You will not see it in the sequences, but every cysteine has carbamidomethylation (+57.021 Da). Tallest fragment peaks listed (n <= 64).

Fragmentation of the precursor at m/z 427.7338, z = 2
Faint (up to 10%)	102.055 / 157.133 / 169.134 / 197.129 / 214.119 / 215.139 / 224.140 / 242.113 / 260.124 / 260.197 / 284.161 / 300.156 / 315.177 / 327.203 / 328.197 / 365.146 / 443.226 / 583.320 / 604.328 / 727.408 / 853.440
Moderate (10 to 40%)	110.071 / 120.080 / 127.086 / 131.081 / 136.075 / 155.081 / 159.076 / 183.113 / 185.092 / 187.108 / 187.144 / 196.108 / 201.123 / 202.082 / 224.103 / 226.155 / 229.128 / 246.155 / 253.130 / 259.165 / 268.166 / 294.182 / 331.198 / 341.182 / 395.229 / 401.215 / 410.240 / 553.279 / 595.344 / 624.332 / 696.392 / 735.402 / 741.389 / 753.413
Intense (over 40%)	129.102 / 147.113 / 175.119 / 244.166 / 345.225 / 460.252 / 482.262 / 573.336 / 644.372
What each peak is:
y1 +K: 147.11
y2 +F: 294.18
y3 +T: 395.23
y4 +S: 482.26
y5 +I: 595.34
y6 +T: 696.39
y7 +G: 753.41
b2 +TG: 159.08
b3 +T: 260.12
y1-H2O: 129.10
y7-H2O: 735.40
b3-H2O: 242.11
a2: 131.08
imm F: 120.08
Proposed peptide: TGTISTFK
Conf.: secure
Alternatives: none close
Chemical formula: C38H63N9O13; Monoisotopic mass: 853.4545 Da; Mass error: -1.7 ppm; Bond coverage: 7 of 7; Source protein: Tr-type G domain-containing protein (g.30606, A0A1B6FPH2); Order not shown by the fragments: none

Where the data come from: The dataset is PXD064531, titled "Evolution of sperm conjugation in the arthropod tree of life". Experimental condition: organism: Cuerna striata; material: spermatostyles (pooled from several males); extract: SDS-PAGE gel slice, in-gel tryptic digest; fraction: gel slice 3. Proteolytic enzyme: trypsin. Mass spectrometer: Orbitrap Fusion Lumos.